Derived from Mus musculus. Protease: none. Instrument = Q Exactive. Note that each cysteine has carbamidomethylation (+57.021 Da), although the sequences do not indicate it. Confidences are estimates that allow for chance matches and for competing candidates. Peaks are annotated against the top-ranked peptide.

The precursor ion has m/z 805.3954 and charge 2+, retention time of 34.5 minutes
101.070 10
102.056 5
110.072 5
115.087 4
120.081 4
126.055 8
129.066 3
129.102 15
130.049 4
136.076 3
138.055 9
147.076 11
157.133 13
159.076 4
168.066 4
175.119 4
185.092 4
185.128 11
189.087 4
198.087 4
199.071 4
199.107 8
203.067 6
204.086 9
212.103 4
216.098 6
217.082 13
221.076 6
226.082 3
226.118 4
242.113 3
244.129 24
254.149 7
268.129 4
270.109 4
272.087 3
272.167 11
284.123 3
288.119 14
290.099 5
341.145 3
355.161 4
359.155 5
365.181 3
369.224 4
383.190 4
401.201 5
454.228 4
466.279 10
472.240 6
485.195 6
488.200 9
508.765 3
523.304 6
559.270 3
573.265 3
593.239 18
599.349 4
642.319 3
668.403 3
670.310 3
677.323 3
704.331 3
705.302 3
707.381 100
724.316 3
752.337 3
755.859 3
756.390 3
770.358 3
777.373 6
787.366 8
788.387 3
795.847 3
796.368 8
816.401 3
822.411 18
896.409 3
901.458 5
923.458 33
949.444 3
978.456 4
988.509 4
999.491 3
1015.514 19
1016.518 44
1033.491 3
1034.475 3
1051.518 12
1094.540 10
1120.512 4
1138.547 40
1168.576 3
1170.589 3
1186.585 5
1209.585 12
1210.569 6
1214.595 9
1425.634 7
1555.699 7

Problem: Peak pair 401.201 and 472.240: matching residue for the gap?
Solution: The gap comes to 71.039. The residue that fits is alanine (A), residue mass 71.037.

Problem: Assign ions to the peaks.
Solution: 175.119 y1 +R | 272.167 y2 +P | 369.224 y3 +P | 466.279 y4 +P | 523.304 y5 +G | 707.381 y7 +PS | 822.411 y8 +D | 923.458 y9 +T | 1051.518 y10 +Q | 1138.547 y11 +S | 1209.585 y12 +A | 185.128 b2 +AL | 401.201 b4 +SE | 472.240 b5 +A | 559.270 b6 +S | 788.387 b8 +QT | 1033.491 y10-H2O | 1034.475 y10-NH3 | 704.331 y14-H2O++ | 254.149 b3-H2O | 383.190 b4-H2O | 454.228 b5-H2O | 670.310 b7-NH3 | 770.358 b8-H2O | 157.133 a2 | 159.076 AS internal | 185.092 PS internal | 189.087 SE-CO internal | 198.087 SQ-H2O internal | 199.071 SE-H2O internal | 216.098 SQ internal | 217.082 SE internal | 242.113 PSG internal | 270.109 SEA-H2O internal | 288.119 SEA internal | 101.070 Imm-Q | 102.056 Imm-E

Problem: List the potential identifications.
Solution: ALSEASQTDPSGPPPR
Probability: 0.99
Lower-ranked matches: none close

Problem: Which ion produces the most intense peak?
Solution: Ion: y7. m/z: 707.381. Corresponds to the last 7 residues (PSGPPPR), charge 1+.

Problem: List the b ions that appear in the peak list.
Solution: b2, b4, b5, b6 and b8.

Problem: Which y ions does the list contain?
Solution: y1, y2, y3, y4, y5, y7, y8, y9, y10, y11 and y12.